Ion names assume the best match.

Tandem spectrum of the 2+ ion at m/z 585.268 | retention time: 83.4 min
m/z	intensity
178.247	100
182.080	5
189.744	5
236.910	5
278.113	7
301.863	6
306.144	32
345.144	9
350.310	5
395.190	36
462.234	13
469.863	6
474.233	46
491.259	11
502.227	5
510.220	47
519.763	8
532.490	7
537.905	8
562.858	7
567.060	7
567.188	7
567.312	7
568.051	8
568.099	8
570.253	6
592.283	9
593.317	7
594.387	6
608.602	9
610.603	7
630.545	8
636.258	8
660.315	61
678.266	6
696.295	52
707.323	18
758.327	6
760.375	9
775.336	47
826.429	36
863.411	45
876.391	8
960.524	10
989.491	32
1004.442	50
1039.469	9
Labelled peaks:
m/z 395.190: y3 +TQF
m/z 510.220: y4 +D
m/z 696.295: y5 +W
m/z 278.113: b2 +NY
m/z 474.233: b4 +PV
m/z 660.315: b5 +W
m/z 775.336: b6 +D
m/z 876.391: b7 +T
m/z 1004.442: b8 +Q
m/z 502.227: int(VWDT)
Proposed peptide: NYPVWDTQF [very high, 99%]
Molecular formula: C56H72N12O16
Calculated monoisotopic mass: 1168.5189 Da
Backbone bonds with an ion: 6 of 8
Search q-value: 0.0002

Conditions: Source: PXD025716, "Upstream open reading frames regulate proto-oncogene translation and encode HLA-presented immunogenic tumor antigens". Sampled organism(s): Homo sapiens. Conditions of this sample: material: CD34-enriched hematopoietic progenitor cells from mobilized blood; clinical group: benign (no hematological malignancy); extract: HLA class I peptides (W6/32 immunoaffinity); method: nano-LC-MS/MS, Orbitrap Fusion Lumos, CID, positive. Digestion: none; peptides measured without protease treatment. MS/MS fragmentation: CID.